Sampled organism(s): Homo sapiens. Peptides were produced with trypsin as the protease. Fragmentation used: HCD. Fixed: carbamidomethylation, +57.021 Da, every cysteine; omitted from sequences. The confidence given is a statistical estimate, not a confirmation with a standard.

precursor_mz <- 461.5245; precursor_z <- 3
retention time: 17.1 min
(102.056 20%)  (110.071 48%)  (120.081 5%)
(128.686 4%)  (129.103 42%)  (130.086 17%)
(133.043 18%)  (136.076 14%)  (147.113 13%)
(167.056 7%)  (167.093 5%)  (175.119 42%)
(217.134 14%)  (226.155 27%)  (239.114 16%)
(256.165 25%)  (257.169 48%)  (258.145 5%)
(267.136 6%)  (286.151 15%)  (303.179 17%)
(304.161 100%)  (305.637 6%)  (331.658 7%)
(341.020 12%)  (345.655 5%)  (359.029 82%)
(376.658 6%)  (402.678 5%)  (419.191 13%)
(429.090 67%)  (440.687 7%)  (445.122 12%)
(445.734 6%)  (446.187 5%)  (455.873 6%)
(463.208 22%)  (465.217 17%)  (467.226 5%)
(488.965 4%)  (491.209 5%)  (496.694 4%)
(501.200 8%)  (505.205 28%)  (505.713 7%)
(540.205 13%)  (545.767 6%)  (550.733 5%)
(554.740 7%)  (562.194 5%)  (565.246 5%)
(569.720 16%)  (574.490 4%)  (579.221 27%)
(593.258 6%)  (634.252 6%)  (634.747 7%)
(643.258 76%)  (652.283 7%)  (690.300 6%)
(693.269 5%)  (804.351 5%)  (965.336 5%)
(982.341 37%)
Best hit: PFRCENCDER [moderate]; or PFRCENCN[Deamidated]ER [very low]
Neutral mass: 1381.552 Da
Labelled peaks (top candidate):
(102.056 20%) [Imm-E]  (110.071 48%) [?]  (120.081 5%) [Imm-F]
(128.686 4%) [?]  (129.103 42%) [?]  (130.086 17%) [?]
(133.043 18%) [Imm-C(cam)]  (136.076 14%) [?]  (147.113 13%) [?]
(167.056 7%) [?]  (167.093 5%) [?]  (175.119 42%) [y1]
(217.134 14%) [a2]  (226.155 27%) [?]  (239.114 16%) [?]
(256.165 25%) [?]  (257.169 48%) [?]  (258.145 5%) [?]
(267.136 6%) [?]  (286.151 15%) [y2-H2O]  (303.179 17%) [?]
(304.161 100%) [y2]  (305.637 6%) [?]  (331.658 7%) [?]
(341.020 12%) [?]  (345.655 5%) [b5(2+)]  (359.029 82%) [?]
(376.658 6%) [?]  (402.678 5%) [b6(2+)]  (419.191 13%) [y3]
(429.090 67%) [?]  (440.687 7%) [?]  (445.122 12%) [?]
(445.734 6%) [?]  (446.187 5%) [?]  (455.873 6%) [?]
(463.208 22%) [?]  (465.217 17%) [?]  (467.226 5%) [?]
(488.965 4%) [?]  (491.209 5%) [?]  (496.694 4%) [?]
(501.200 8%) [?]  (505.205 28%) [?]  (505.713 7%) [?]
(540.205 13%) [b8(2+)]  (545.767 6%) [?]  (550.733 5%) [?]
(554.740 7%) [?]  (562.194 5%) [y4-NH3]  (565.246 5%) [?]
(569.720 16%) [y8(2+)]  (574.490 4%) [?]  (579.221 27%) [y4]
(593.258 6%) [?]  (634.252 6%) [y9-H2O(2+)]  (634.747 7%) [y9-NH3(2+)]
(643.258 76%) [y9(2+)]  (652.283 7%) [?]  (690.300 6%) [b5]
(693.269 5%) [y5]  (804.351 5%) [b6]  (965.336 5%) [?]
(982.341 37%) [y7]